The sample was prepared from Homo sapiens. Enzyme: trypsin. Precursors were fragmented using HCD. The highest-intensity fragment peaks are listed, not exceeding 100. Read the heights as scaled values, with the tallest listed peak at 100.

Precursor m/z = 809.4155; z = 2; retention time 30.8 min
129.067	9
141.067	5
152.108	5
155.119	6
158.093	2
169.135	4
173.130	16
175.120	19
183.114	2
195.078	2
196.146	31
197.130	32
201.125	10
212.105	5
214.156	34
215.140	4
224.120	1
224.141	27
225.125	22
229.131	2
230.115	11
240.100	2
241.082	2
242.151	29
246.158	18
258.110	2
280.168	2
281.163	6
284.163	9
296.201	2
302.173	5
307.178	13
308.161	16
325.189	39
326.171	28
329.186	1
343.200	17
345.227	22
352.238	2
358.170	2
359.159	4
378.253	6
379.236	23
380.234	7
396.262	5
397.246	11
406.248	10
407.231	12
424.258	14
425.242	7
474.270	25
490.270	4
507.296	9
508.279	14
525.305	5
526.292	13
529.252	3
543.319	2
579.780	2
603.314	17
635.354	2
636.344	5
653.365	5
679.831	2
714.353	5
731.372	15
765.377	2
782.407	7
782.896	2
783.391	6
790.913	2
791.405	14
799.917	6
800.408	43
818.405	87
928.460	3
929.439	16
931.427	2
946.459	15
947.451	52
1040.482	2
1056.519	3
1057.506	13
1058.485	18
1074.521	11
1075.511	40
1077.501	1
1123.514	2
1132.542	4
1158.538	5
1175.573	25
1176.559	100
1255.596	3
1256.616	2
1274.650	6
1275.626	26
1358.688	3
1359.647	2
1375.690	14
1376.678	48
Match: QLTVTQQ(deam)SQEEVAR
Match probability: 90%
Close rivals: QLTVTQ(deam)QSQEEVAR (prob. 10%)
Modified residues: deamidation on Q7 | Chemical formula: C66H112N20O27 | Calculated monoisotopic mass: 1616.8006 Da | Share of listed intensity explained: 71% | Cleavages seen: 12 of 13 | Species: Homo sapiens | Measured neutral mass: 1616.816 Da
Fragment assignments (first sequence):
175.120 y1
246.158 y2
345.227 y3
474.270 y4
603.314 y5
731.372 y6
818.405 y7
947.451 y8
1075.511 y9
1176.559 y10
1275.626 y11
1376.678 y12
242.151 b2
343.200 b3
543.319 b5
158.093 y1-NH3
229.131 y2-NH3
714.353 y6-NH3
929.439 y8-H2O
1057.506 y9-H2O
1058.485 y9-NH3
529.252 y9-H2O++
1158.538 y10-H2O
579.780 y10-H2O++
1359.647 y12-NH3
679.831 y12-H2O++
224.141 b2-H2O
225.125 b2-NH3
325.189 b3-H2O
326.171 b3-NH3
424.258 b4-H2O
425.242 b4-NH3
525.305 b5-H2O
526.292 b5-NH3
653.365 b6-H2O
782.407 b7-H2O
783.391 b7-NH3
1255.596 b11-H2O
214.156 a2
173.130 int. TV-CO
183.114 int. TV-H2O
197.130 int. LT-H2O
201.125 int. TV
212.105 int. TQ-H2O
215.140 int. LT
230.115 int. TQ
258.110 int. QQ(deam)
284.163 int. TVT-H2O
302.173 int. TVT
329.186 int. VTQ
359.159 int. TQQ(deam)